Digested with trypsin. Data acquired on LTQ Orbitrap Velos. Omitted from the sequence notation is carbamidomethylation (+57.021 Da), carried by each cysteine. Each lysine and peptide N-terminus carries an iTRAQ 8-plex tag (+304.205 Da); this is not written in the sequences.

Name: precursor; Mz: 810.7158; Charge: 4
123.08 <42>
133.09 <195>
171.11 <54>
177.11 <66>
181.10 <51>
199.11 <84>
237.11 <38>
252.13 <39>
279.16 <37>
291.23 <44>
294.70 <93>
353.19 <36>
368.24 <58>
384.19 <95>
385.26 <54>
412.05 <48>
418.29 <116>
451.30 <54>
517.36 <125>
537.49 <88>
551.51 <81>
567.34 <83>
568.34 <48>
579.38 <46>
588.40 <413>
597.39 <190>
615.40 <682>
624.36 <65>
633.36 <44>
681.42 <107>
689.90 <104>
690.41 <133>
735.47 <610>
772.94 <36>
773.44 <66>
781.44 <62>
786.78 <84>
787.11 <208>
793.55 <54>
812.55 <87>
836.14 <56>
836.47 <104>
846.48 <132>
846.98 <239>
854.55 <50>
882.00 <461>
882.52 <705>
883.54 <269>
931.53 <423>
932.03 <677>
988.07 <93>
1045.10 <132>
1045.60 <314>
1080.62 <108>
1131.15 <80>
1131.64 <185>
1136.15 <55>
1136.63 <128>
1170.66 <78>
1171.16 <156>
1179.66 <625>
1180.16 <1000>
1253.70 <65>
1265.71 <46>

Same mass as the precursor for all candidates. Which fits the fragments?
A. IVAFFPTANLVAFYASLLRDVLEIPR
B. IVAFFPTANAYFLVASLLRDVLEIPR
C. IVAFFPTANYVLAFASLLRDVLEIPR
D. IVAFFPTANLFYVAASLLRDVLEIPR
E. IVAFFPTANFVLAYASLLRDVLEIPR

The answer is A. Match counts for b and y ions: 16 for A, 12 for B, 12 for C, 13 for D and 13 for E.

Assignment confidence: 0.99
Fragment assignments:
y3 385.26
y13++ 772.94
y14++ 846.48
y15++ 882.00
y16++ 931.53
y17++ 988.07
y18++ 1045.10
y20++ 1131.15
y21++ 1179.66
y21+++ 786.78
b1 418.29
b2 517.36
b3 588.40
b4 735.47
b7 1080.62
b9 1265.71
y21-H2O++ 1170.66
y21-NH3++ 1171.16
internal PTAN 384.19
y13++ M+1 773.44
y21+++ M+1 787.11
y14++ M+1 846.98
y16++ M+1 932.03
y18++ M+1 1045.60
y20++ M+1 1131.64
y21++ M+1 1180.16